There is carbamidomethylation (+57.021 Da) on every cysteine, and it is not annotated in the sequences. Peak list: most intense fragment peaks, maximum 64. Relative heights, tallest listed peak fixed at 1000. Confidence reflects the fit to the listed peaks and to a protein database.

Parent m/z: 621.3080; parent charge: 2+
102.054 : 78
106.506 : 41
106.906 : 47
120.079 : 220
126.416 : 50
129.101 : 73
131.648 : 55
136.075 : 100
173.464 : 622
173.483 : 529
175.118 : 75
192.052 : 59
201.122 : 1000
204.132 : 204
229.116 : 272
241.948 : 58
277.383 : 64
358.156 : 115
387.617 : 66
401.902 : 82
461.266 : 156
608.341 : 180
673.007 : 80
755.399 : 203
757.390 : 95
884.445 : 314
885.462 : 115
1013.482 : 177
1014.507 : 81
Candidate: DLEEFFSAVGK (very strong)
Mods: none
Formula: C57H84N12O19
Share of listed intensity explained: 57%
Cleavages seen: 6 of 10
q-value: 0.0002
Protein: RNA-binding 39-like isoform X1 (ROHU_013963, A0A498P1G7)
Position in protein: 159-169
Precursor neutral mass: 1240.601 Da
Peaks accounted for: [(102.05, "imm E"), (120.08, "imm F"), (129.10, "y_1-H2O"), (201.12, "a_2"), (204.13, "y_2"), (229.12, "b_2"), (358.16, "b_3"), (461.27, "y_5"), (608.34, "y_6"), (755.40, "y_7"), (884.45, "y_8"), (1013.48, "y_9")]

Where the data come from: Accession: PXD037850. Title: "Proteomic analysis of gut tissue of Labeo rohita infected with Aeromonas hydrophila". Species: Labeo rohita. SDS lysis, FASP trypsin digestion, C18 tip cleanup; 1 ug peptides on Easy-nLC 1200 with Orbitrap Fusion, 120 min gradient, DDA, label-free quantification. Experimental condition: material: intestine tissue; treatment: vehicle (PBS injection); time: 48 hours post infection. Digestion was done with trypsin. Data were collected with HCD fragmentation on Orbitrap Fusion.